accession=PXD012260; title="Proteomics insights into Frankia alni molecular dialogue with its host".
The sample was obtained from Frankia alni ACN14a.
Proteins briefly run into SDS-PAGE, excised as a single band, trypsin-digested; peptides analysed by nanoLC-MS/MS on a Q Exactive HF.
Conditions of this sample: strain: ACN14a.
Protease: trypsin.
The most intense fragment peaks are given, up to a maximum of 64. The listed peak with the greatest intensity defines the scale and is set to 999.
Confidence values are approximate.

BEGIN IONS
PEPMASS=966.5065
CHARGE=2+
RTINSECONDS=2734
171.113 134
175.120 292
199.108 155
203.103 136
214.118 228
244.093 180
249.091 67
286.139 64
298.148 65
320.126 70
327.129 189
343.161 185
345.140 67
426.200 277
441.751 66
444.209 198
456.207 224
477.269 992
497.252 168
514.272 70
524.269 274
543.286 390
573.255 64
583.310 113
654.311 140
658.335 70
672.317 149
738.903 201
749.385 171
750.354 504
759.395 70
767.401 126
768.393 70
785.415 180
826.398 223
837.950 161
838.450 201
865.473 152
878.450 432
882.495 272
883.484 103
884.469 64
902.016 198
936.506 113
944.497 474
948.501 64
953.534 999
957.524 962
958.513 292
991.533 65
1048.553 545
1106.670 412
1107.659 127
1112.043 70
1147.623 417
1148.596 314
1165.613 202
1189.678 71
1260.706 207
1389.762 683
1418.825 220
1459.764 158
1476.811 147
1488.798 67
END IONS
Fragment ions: int(GI) (171.113), y2-H2O (203.103), b2 (214.118), int(NE) (244.093), int(NET-H2O) (327.129), b3 (343.161), int(NET) (345.140), b4-H2O (426.200), b4 (444.209), b5 (543.286), b6-H2O (654.311), b6 (672.317), y7 (750.354), b7-H2O (767.401), b7 (785.415), y8 (878.450), b8 (884.469), p-H2O²⁺ (957.524), y9 (991.533), y10 (1048.553), y11 (1147.623), y12 (1260.706), y13 (1389.762), y14 (1488.798)
Match: VNETVEIVGIKPETTTTT (prob. 0.99)
Formula: C83H142N20O32
Theoretical neutral mass: 1931.0099 Da
Error: -5.9 ppm
Backbone bonds with an ion: 10 of 17
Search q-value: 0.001
Species: Frankia alni
Observed mass: 1930.998 Da